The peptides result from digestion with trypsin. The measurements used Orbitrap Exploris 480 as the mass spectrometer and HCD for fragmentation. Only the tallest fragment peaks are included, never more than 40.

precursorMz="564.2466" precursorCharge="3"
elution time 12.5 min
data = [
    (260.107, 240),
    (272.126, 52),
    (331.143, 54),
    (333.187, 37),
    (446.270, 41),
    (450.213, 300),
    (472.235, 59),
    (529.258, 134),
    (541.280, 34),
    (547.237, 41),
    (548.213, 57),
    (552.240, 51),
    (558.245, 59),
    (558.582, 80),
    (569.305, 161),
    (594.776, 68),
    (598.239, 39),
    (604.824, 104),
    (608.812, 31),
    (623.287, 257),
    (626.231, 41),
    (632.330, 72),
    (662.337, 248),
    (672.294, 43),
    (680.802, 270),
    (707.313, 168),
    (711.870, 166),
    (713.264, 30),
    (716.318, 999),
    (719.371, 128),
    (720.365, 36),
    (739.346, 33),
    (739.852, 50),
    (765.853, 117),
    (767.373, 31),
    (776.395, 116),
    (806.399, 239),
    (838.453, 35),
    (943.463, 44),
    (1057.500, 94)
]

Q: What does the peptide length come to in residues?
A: Number of residues: 17.

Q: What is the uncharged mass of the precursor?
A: Evaluating 3 × (m/z − 1.00728) gives 1689.718 Da.

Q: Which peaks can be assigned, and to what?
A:
716.318: y15(2+)
680.802: y14(2+)
623.287: y13(2+)
260.107: b2
806.399: y8
707.313: y15-H2O(2+)
529.258: y11(2+)
719.371: y7
765.853: y16(2+)
1057.500: y11
558.582: precursor-H2O(3+) 13C
632.330: y6
594.776: y12(2+)
472.235: y9(2+)
558.245: precursor-H2O(3+)
331.143: b3
943.463: y9
672.294: y14-NH3(2+)
446.270: y4
333.187: y3

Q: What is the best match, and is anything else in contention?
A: C[+57.0215]VADGMGGHSSGEIASR [0.99]

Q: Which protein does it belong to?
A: Protein phosphatase 1 (pph1, Q1DAQ0), residues 32 to 48.

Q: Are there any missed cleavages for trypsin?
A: None present.

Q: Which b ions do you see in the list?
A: b2 and b3.